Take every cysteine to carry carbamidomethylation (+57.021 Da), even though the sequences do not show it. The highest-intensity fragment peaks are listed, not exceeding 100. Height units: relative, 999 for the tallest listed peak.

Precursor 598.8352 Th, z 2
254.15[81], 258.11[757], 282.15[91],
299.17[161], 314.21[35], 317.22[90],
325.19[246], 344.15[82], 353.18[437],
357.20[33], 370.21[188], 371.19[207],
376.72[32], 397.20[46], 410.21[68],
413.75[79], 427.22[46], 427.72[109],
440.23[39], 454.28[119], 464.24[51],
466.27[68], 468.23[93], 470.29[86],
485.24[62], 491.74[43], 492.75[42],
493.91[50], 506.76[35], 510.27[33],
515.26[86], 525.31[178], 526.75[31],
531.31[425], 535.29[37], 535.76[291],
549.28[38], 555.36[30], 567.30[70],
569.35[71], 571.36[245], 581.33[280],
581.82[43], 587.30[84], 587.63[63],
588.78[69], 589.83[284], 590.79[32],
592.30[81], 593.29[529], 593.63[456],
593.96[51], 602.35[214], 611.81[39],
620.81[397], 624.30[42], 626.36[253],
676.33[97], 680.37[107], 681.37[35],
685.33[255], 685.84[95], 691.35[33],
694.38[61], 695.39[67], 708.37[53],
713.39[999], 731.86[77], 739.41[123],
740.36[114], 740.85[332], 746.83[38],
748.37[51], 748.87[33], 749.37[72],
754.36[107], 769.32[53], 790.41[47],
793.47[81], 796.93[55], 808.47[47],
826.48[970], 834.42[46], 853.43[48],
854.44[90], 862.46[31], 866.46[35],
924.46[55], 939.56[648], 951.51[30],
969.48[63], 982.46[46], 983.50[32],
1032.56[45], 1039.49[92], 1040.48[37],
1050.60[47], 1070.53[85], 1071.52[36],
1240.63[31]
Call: EQILSTAHAVK [99%]
Mods: none
Chemical formula: C52H89N15O17
Mass error: -0.2 ppm
Share of listed intensity explained: 41%
Taxon: Myxococcus xanthus
Order not shown by the fragments: E1-Q2, V10-K11
Labelled peaks: {"258.11": "b2+", "317.22": "y3+", "353.18": "b3-H2O+", "357.20": "y7++", "371.19": "b3+", "413.75": "y8++", "454.28": "y4+", "466.27": "b4-H2O+", "470.29": "y9++", "525.31": "y5+", "589.83": "p-H2O++", "626.36": "y6+", "695.39": "y7-H2O+", "713.39": "y7+", "808.47": "y8-H2O+", "826.48": "y8+", "939.56": "y9+", "951.51": "b9+", "1032.56": "b10-H2O+", "1050.60": "y10-NH3+"}
Probably mixed in: QGLQEGITDDHAPMKR, charge 3, m/z 599.30; its peaks: b3+ 299.17, y4+ 531.31, y5+ 602.35, y6+ 739.41

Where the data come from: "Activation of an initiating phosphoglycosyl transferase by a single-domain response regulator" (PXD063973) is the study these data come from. Organism of origin: Myxococcus xanthus DK 1622. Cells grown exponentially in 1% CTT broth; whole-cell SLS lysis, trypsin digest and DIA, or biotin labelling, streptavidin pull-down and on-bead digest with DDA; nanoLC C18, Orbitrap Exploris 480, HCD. Conditions of this sample: strain: DK1622 background; material: cells. The proteins underwent trypsin digestion. Acquired on Orbitrap Exploris 480 with HCD.